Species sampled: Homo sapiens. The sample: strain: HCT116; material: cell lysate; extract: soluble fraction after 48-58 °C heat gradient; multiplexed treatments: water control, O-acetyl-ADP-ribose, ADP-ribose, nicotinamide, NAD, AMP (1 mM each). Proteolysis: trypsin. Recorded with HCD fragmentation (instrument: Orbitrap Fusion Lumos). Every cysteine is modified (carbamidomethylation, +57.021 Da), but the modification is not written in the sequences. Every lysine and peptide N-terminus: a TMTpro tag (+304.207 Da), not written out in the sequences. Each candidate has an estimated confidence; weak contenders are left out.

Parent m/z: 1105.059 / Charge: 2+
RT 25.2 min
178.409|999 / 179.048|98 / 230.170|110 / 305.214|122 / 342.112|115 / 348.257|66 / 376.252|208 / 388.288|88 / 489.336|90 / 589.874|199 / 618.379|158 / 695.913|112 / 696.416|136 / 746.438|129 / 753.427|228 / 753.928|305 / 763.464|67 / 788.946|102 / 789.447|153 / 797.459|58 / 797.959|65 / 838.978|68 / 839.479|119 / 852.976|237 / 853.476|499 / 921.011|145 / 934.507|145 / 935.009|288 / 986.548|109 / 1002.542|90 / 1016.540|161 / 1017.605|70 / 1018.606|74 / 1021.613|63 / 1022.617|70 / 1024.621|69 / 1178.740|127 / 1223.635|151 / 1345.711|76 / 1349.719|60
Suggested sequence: ALEQKPDDAQYYC
Certainty: 99%
Chemical formula: C85[13C]14H151N19[15N]4O31S | Matched intensity: 45% | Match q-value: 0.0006 | Protein match: Protein SGT1 homolog (SUGT1, Q9Y2Z0) | Protein's organism: Homo sapiens | Measured neutral mass: 2208.103 Da | Termini: one end was not made by the enzyme | Stretches of unproven order: P6-D7
Matched peaks: 179.048 -> y1; 305.214 -> intact tag; 342.112 -> y2; 348.257 -> a1; 376.252 -> b1; 489.336 -> b2; 618.379 -> b3; 695.913 -> b7(2+); 696.416 -> b7(2+) isotope; 746.438 -> b4; 753.427 -> b8(2+); 753.928 -> b8(2+) isotope; 788.946 -> b9(2+); 789.447 -> b9(2+) isotope; 852.976 -> b10(2+); 934.507 -> b11(2+); 935.009 -> b11(2+) isotope; 1178.740 -> b5